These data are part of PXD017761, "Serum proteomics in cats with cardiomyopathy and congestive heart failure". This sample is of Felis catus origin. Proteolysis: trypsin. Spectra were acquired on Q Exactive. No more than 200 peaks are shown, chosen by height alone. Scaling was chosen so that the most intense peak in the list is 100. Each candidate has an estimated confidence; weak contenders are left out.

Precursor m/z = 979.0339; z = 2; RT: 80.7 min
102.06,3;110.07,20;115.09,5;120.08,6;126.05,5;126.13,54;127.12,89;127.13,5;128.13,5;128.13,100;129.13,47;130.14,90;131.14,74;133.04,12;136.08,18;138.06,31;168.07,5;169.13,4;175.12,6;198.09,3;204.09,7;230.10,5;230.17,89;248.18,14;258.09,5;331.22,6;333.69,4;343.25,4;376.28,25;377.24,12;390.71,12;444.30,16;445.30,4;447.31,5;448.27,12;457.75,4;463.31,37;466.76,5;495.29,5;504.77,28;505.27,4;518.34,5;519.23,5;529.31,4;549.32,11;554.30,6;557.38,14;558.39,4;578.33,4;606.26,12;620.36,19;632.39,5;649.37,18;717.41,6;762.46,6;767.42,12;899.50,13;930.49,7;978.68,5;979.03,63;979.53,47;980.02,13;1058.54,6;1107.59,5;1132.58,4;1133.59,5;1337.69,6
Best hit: [TMT6plex]-FATAFYQHLADSK[TMT6plex] [0.99]
Modifications: a TMT 6/10/11-plex tag on the N-terminus and a TMT 6/10/11-plex tag on K13; Calculated mass: 1956.0511 Da; Bonds covered: 12 of 12; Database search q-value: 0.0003; Residues whose order the peaks leave open: none
Labelled peaks: 376.28 y1 | 463.31 y2 | 578.33 y3 | 649.37 y4 | 762.46 y5 | 899.50 y6 | 1337.69 y9 | 377.24 b1 | 448.27 b2 | 549.32 b3 | 620.36 b4 | 767.42 b5 | 930.49 b6 | 1058.54 b7 | 979.03 prec²⁺ | 110.07 imm(H) | 120.08 imm(F) | 136.08 imm(Y) | 230.17 intact tag | 126.13 tag reporter | 127.12 tag reporter | 127.13 tag reporter | 128.13 tag reporter | 128.13 tag reporter | 129.13 tag reporter | 130.14 tag reporter | 131.14 tag reporter | 979.53 prec²⁺ iso1 | 980.02 prec²⁺ iso2